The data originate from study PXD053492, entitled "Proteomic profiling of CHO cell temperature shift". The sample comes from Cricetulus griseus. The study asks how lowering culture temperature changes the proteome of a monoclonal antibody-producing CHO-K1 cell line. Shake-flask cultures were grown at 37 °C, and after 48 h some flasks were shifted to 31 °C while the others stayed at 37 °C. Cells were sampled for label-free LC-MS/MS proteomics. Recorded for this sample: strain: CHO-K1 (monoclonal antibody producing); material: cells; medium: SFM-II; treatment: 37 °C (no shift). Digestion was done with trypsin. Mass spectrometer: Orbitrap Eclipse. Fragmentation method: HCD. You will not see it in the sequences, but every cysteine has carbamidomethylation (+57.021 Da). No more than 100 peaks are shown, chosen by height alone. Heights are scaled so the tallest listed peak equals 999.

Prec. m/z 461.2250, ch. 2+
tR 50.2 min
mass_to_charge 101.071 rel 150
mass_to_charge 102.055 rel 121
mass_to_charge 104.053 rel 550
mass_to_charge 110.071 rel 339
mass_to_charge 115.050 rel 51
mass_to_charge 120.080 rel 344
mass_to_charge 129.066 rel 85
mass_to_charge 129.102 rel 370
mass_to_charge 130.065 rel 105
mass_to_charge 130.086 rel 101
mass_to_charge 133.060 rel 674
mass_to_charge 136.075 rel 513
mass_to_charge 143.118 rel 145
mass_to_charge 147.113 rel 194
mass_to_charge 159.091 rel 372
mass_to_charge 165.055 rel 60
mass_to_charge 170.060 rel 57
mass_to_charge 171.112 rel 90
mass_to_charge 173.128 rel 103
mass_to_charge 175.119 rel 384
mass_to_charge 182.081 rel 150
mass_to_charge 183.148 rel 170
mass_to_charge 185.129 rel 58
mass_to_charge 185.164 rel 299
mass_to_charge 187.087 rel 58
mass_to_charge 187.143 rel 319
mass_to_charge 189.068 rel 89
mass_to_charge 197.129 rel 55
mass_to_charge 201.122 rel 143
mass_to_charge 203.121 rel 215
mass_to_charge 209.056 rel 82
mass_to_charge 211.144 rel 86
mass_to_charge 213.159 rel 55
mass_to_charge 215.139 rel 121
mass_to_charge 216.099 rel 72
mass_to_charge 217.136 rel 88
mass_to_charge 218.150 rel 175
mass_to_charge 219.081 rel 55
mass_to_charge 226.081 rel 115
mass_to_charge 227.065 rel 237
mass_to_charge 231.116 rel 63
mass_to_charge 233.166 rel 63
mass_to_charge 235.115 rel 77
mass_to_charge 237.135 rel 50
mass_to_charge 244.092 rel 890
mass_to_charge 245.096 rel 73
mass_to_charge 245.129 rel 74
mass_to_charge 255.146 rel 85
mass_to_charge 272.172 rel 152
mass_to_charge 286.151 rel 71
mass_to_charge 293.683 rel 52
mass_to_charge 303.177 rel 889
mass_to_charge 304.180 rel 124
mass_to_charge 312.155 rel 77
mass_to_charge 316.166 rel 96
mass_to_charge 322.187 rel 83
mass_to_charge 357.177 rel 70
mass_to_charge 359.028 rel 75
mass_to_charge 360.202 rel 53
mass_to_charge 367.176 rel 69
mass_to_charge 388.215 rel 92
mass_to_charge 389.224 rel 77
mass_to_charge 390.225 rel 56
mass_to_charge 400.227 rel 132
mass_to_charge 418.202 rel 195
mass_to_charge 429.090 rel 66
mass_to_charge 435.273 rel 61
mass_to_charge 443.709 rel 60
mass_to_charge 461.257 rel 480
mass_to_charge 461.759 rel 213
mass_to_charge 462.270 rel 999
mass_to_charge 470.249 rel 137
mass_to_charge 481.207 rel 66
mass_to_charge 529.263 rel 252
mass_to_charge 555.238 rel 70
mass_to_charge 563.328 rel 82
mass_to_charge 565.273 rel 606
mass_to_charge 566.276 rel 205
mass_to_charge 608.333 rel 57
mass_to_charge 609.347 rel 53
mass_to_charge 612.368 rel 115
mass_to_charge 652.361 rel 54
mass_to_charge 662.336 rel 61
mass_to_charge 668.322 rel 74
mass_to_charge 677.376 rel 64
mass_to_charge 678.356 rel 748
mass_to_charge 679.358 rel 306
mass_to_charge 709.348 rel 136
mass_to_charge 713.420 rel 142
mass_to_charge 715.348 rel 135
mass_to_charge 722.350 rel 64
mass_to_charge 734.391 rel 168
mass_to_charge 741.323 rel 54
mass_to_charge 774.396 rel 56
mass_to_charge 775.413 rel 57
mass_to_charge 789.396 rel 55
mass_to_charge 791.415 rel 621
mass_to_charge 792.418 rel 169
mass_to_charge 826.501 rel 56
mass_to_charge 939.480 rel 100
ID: DQLFDQR
Certainty: 99%
PTMs: none; Elemental formula: C39H60N12O14; Theoretical neutral mass: 920.4352 Da; Precursor error: +0.3 ppm; Matched intensity: 31%; Bonds covered: 5 of 6; Stretches of unproven order: D1-Q2
Ions assigned:
101.071	immonium Q
120.080	immonium F
175.119	y1
216.099	a2
226.081	b2-18
227.065	b2-17
244.092	b2
245.096	b2 M+1
286.151	y2-17
303.177	y2
304.180	y2 M+1
357.177	b3
418.202	y3
565.273	y4
566.276	y4 M+1
678.356	y5
679.358	y5 M+1